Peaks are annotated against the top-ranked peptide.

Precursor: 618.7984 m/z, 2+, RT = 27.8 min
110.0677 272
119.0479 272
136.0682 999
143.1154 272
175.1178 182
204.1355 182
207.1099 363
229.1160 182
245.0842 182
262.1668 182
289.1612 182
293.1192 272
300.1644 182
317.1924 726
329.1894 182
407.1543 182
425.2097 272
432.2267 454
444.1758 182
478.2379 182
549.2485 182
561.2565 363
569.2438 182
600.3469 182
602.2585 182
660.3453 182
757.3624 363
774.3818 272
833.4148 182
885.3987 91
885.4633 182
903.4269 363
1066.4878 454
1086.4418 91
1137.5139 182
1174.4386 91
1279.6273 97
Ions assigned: y1 at 175.1178; y3 at 317.1924; y4 at 432.2267; y5 at 561.2565; y6 at 660.3453; y7 at 774.3818; y8 at 903.4269; y9 at 1066.4878; y10 at 1137.5139; y10^2 at 569.2438; y3-NH3 at 300.1644; y7-NH3 at 757.3624; y8-H2O at 885.3987; a2 at 143.1154; int VE at 229.1160; int YE at 293.1192; int YEN at 407.1543
Peptide call: VAYENVEDAAR
Reliability: secure
Precursor error: +3.2 ppm
Intensity explained: 51%
Order not shown by the fragments: none

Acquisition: Phosphoproteomic-style LC-MS/MS runs of what is probably Klebsiella pneumoniae, with peptides enriched by hydroxy acid-modified metal oxide chromatography (HAMMOC). Runs include enriched samples, a precipitate fraction and a magA-labelled sample set, each in duplicate. Cleaved with trypsin.